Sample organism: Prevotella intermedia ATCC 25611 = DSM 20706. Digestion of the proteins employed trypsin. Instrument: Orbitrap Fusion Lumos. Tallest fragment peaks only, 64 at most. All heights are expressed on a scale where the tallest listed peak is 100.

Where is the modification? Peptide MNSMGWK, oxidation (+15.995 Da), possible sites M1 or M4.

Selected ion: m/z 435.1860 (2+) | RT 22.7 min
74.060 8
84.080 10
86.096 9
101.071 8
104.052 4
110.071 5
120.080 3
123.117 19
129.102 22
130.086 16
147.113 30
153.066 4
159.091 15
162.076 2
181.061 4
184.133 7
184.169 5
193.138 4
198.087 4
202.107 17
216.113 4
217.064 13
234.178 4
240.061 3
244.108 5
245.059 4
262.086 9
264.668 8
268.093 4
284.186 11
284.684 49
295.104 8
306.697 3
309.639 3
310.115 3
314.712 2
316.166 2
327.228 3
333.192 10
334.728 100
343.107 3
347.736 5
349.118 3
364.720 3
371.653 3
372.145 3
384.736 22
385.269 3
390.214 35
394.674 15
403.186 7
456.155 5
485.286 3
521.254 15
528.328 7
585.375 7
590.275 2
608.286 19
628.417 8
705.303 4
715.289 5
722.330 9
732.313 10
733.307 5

M1 is the modified position, so the peptide reads M(+15.99)NSMGWK. Ion evidence (y4 at 521.254, y5 at 608.286 and y6 at 722.330) fits M1, not M4.

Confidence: high
Ion assignments: {"immonium K-NH3": 84.08, "immonium M": 104.05, "y1-H2O": 129.10, "y1-NH3": 130.09, "y1": 147.11, "immonium W": 159.09, "b2-CH4SO": 198.09, "b2-NH3": 245.06, "b2": 262.09, "y2-NH3": 316.17, "y2": 333.19, "b3": 349.12, "y3": 390.21, "parent-CH4SO++": 403.19, "y4": 521.25, "y5-H2O": 590.28, "y5": 608.29, "y6-NH3": 705.30, "y6": 722.33}